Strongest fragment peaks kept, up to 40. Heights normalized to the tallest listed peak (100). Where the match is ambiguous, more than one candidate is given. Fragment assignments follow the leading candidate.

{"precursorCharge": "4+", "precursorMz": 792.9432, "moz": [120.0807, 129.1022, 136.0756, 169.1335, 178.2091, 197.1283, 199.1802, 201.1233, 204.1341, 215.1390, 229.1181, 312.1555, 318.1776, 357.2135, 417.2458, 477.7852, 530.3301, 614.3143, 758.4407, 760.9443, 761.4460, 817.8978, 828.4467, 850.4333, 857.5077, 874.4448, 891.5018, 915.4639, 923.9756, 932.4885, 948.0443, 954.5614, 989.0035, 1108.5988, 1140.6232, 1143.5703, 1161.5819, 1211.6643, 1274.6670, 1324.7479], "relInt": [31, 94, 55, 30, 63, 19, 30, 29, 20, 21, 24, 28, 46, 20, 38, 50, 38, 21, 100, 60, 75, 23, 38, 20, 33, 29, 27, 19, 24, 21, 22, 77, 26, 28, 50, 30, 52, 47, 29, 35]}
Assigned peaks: y2 +GK (204.1341), y3 +N (318.1776), y4 +V (417.2458), y5 +L (530.3301), y7 +DI (758.4407), y8 +V (857.5077), y9 +P (954.5614), y9++ (477.7852), y11 +GE (1140.6232), y12 +A (1211.6643), y13 +L (1324.7479), y17++ (891.5018), y18++ +I (948.0443), b3 +IKD (357.2135), b11 (1161.5819), b12 +I (1274.6670), y1-H2O (129.1022), b11-H2O (1143.5703), int(PV-CO) (169.1335), int(PV) (197.1283), int(DI-CO) (201.1233), int(TI) (215.1390), int(DI) (229.1181), int(PVD) (312.1555)
Proposed peptide: IKDILGM(ox)SEGTIITLDKLAGEPVDILVNGK (99%)
Modified residues: oxidation on M7; Explained intensity: 63%; Order taken from the database: I1-D3, I4-T11, T14-K17, G20-E21, D24-I25, G29-K30

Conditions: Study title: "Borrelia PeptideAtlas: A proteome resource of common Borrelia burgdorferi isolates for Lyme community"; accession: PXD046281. Organism of origin: Borreliella burgdorferi.